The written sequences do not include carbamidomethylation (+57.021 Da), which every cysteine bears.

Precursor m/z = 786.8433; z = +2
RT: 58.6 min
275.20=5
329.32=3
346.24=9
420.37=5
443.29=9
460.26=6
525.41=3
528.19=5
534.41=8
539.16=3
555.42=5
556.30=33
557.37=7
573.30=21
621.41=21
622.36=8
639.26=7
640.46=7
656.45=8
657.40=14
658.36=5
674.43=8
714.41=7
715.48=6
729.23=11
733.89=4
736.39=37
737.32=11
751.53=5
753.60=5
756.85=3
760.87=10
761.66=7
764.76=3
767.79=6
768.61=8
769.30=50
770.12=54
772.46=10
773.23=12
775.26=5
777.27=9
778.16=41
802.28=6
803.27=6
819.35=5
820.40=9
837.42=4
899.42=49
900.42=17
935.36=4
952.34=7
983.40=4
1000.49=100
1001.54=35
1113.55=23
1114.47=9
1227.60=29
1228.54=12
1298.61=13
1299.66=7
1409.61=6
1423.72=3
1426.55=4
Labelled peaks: y3 at 420.37, y4 at 534.41, y5 at 621.41, y6 at 736.39, y7 at 899.42, y8 at 1000.49, y9 at 1113.55, y10 at 1227.60, y11 at 1298.61, b2 at 275.20, b3 at 346.24, b4 at 460.26, b5 at 573.30, b6 at 674.43, b7 at 837.42, b8 at 952.34, b12 at 1426.55, y8-NH3 at 983.40, b4-NH3 at 443.29, b5-H2O at 555.42, b5-NH3 at 556.30, b6-H2O at 656.45, b6-NH3 at 657.40, b7-H2O at 819.35, b7-NH3 at 820.40, b8-NH3 at 935.36, b12-NH3 at 1409.61, p-H2O²⁺ at 778.16, y5 M+1 at 622.36, b6-NH3 M+1 at 658.36, y6 M+1 at 737.32, y7 M+1 at 900.42, y8 M+1 at 1001.54, y9 M+1 at 1114.47, y10 M+1 at 1228.54, y11 M+1 at 1299.66
Sequence: CNANLTYDSNCLK, almost certain
Modified residues: only the fixed ones
Chemical formula: C63H101N19O24S2
Theoretical neutral mass: 1571.6708 Da
Precursor mass error: +0.8 ppm
Matched intensity: 69%
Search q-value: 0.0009
Taxon: Saccharomyces cerevisiae
Measured neutral mass: 1571.672 Da

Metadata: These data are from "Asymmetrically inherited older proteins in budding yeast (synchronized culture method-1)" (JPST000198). organism=Saccharomyces cerevisiae. Sample details: material: mother cells; treatment: alpha-factor synchronization; time: one cell cycle after G1 release; fraction: fraction 8. The proteins underwent trypsin digestion. Tandem mass spectra were obtained on LTQ Orbitrap. Fragment tolerance: 0.5 m/z.